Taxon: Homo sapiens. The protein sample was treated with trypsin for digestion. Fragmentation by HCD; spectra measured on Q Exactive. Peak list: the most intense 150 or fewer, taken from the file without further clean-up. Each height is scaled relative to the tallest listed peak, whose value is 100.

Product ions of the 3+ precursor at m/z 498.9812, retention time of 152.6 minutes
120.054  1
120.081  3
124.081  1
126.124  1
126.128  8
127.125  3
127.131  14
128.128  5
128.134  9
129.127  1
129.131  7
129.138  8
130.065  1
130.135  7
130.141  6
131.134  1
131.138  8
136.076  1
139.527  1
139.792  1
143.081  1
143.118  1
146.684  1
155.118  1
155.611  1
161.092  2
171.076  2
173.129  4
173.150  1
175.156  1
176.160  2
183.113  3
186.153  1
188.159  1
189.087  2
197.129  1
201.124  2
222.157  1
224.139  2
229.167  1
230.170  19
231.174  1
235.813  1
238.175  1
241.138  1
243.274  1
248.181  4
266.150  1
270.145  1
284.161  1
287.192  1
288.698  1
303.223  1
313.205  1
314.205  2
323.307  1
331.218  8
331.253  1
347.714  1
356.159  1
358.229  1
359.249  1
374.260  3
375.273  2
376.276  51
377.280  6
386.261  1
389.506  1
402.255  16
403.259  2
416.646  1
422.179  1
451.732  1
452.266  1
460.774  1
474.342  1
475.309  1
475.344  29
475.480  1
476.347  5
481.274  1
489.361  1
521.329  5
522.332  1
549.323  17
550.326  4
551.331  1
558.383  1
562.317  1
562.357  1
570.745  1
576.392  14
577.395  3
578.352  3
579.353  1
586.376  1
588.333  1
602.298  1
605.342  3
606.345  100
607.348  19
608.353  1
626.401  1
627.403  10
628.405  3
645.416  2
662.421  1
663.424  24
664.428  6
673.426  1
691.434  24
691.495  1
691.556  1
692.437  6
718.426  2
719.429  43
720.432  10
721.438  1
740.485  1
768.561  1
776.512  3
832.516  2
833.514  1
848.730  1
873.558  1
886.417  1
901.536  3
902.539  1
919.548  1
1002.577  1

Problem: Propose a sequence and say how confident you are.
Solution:
1) [TMT6plex]-TAFGIISTVK[TMT6plex]	near certain

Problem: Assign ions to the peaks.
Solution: 120.081 is immonium F; 126.124 is reporter ion; 126.128 is reporter ion; 127.125 is reporter ion; 127.131 is reporter ion; 128.128 is reporter ion; 128.134 is reporter ion; 129.127 is reporter ion; 129.131 is reporter ion; 129.138 is reporter ion; 130.135 is reporter ion; 130.141 is reporter ion; 131.134 is reporter ion; 131.138 is reporter ion; 161.092 is internal ST-CO; 171.076 is internal ST-H2O; 173.129 is internal IS-CO; 183.113 is internal IS-H2O; 189.087 is internal ST; 201.124 is internal IS; 230.170 is tag ion; 231.174 is tag ion isotope; 238.175 is y2++; 288.698 is y3++; 303.223 is a1; 314.205 is internal IIS; 331.218 is b1; 359.249 is y1-NH3; 374.260 is a2; 376.276 is y1; 377.280 is y1 isotope; 402.255 is b2; 403.259 is b2 isotope; 475.344 is y2; 476.347 is y2 isotope; 521.329 is a3; 522.332 is a3 isotope; 549.323 is b3; 550.326 is b3 isotope; 551.331 is b3 2nd isotope; 558.383 is y3-H2O; 576.392 is y3; 577.395 is y3 isotope; 578.352 is a4; 579.353 is a4 isotope; 588.333 is b4-H2O; 606.345 is b4; 607.348 is b4 isotope; 608.353 is b4 2nd isotope; 645.416 is y4-H2O; 663.424 is y4; 664.428 is y4 isotope; 691.434 is a5; 692.437 is a5 isotope; 719.429 is b5; 720.432 is b5 isotope; 721.438 is b5 2nd isotope; 776.512 is y5; 832.516 is b6; 833.514 is b6 isotope; 901.536 is b7-H2O; 902.539 is b7-H2O isotope; 919.548 is b7; 1002.577 is b8-H2O

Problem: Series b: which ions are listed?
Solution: b1, b2, b3, b4, b5, b6 and b7.

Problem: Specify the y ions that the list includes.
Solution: y1, y2, y3, y4 and y5.

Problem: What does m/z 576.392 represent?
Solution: Identity of m/z 576.392: y3 - the last 3 residues (TVK), charge 1+.